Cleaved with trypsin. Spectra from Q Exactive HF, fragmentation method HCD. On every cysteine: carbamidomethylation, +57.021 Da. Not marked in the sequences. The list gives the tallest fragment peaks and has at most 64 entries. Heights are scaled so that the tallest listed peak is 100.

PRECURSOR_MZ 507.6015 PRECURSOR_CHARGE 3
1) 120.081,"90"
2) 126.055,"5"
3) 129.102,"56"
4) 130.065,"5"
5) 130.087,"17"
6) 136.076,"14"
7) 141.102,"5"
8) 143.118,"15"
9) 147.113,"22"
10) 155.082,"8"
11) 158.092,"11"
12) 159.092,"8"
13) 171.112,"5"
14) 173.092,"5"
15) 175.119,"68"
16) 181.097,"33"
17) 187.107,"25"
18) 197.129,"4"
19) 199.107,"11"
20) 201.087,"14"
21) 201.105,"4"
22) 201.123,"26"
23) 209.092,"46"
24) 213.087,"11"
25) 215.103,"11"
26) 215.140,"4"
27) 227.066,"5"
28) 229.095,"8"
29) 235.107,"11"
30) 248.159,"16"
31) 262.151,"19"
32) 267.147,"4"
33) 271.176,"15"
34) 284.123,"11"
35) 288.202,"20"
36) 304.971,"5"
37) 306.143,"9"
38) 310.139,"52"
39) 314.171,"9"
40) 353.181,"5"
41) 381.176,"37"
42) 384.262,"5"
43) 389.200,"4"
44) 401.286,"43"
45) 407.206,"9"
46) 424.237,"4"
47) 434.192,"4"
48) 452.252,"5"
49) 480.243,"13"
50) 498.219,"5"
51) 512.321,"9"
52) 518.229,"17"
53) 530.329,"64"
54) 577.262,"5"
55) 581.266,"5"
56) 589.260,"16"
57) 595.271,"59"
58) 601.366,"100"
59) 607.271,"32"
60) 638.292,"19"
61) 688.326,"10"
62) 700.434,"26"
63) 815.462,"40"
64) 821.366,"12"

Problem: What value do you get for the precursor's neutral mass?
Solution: M = (m/z − 1.00728) × 3 = 1519.783 Da.

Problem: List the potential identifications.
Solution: EPPPDAVDVAELLR
Confidence: 0.99
Other candidates: none close

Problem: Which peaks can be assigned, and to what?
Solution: y1 = 175.119 | y2 = 288.202 | y3 = 401.286 | y4 = 530.329 | y5 = 601.366 | y6 = 700.434 | y7 = 815.462 | b6 = 607.271 | b8 = 821.366 | y1-NH3 = 158.092 | y2-NH3 = 271.176 | y3-NH3 = 384.262 | y4-H2O = 512.321 | b2-H2O = 209.092 | b3-H2O = 306.143 | b5-H2O = 518.229 | b6-H2O = 589.260 | b7-H2O = 688.326 | a2 = 199.107 | internal AV-CO = 143.118 | internal AV = 171.112 | internal AE-CO = 173.092 | internal VD-CO = 187.107 | internal AE = 201.087 | internal PD = 213.087 | internal VD = 215.103 | internal PDA = 284.123 | internal PPD = 310.139 | internal VDV = 314.171 | internal PPDA = 381.176 | internal PPDAV = 480.243 | internal PDAVD = 498.219 | internal PPDAVD = 595.271

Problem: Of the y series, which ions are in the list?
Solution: y1, y2, y3, y4, y5, y6 and y7.

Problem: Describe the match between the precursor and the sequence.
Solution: m/z calculated: 507.6034. Resulting error: -3.6 ppm.